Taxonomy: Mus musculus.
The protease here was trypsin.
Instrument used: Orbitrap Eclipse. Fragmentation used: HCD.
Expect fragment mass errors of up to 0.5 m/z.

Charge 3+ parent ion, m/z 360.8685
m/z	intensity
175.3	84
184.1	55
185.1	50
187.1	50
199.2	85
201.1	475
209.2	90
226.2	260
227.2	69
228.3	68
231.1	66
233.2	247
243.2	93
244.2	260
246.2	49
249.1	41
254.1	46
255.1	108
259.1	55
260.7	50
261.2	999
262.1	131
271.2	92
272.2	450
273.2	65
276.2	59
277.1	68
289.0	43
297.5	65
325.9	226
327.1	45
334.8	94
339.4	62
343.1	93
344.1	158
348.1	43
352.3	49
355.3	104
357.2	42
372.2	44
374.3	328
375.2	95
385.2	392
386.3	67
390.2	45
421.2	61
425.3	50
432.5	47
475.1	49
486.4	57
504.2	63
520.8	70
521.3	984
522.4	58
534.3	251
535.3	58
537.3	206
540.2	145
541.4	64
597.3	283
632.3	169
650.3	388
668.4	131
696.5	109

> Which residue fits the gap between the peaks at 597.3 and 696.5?
The match is valine (V): gap 99.2, residue mass 99.1.

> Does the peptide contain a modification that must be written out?
None.

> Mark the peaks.
m/z 272.2: y2
m/z 385.2: y3
m/z 357.2: y7++
m/z 425.3: b5
m/z 540.2: b6
m/z 597.3: b7
m/z 696.5: b8
m/z 271.2: b3 or y5++
m/z 386.3: y3 13C

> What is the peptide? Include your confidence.
GGRPGDGVLPR
Confidence in the match: 0.99
Competing matches: none

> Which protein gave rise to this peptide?
CST complex subunit CTC1 (Ctc1, Q5SUQ9), residues 98 to 108.

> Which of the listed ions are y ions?
y2, y3 and y7.